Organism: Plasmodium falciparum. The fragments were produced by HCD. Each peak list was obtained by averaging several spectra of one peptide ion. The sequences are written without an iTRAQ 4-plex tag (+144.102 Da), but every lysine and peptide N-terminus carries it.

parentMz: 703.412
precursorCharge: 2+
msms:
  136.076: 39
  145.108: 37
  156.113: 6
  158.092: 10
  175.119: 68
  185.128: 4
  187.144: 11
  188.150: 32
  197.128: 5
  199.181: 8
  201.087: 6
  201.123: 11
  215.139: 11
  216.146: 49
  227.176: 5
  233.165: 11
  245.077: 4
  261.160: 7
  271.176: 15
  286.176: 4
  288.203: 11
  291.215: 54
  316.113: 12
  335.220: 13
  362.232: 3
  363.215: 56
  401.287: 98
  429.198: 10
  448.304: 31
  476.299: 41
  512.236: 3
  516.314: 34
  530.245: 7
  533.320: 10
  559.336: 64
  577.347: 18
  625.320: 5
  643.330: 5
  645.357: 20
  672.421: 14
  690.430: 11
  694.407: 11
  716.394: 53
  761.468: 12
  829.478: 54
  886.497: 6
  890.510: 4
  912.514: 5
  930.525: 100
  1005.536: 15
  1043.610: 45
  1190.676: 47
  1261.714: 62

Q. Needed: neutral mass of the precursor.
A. In daltons, 1404.809, from (m/z − 1.00728) × 2.

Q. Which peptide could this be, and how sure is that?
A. AFLTLAEDILR (99%)

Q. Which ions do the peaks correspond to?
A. 145.108 (intact tag), 158.092 (y1-NH3+), 175.119 (y1+), 185.128 (int LA), 187.144 (int LT-CO), 188.150 (a1+), 197.128 (int LT-H2O), 199.181 (int IL-CO), 201.087 (int AE), 215.139 (int LT), 216.146 (b1+), 227.176 (int IL), 233.165 (int FL-CO), 245.077 (int ED), 261.160 (int FL), 271.176 (y2-NH3+), 286.176 (int TLA), 288.203 (y2+), 316.113 (int AED), 335.220 (a2+), 363.215 (b2+), 401.287 (y3+), 429.198 (int LAED), 448.304 (a3+), 476.299 (b3+), 516.314 (y4+), 559.336 (b4-H2O+), 577.347 (b4+), 645.357 (y5+), 672.421 (b5-H2O+), 690.430 (b5+), 694.407 (p-H2O++), 716.394 (y6+), 761.468 (b6+), 829.478 (y7+), 890.510 (b7+), 912.514 (y8-H2O+), 930.525 (y8+), 1005.536 (b8+), 1043.610 (y9+), 1190.676 (y10+)

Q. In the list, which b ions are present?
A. b1, b2, b3, b4, b5, b6, b7 and b8.

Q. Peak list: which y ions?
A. y1, y2, y3, y4, y5, y6, y7, y8, y9 and y10.

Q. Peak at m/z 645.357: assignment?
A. m/z 645.357 represents y5+, namely the last 5 residues (EDILR), charge 1+.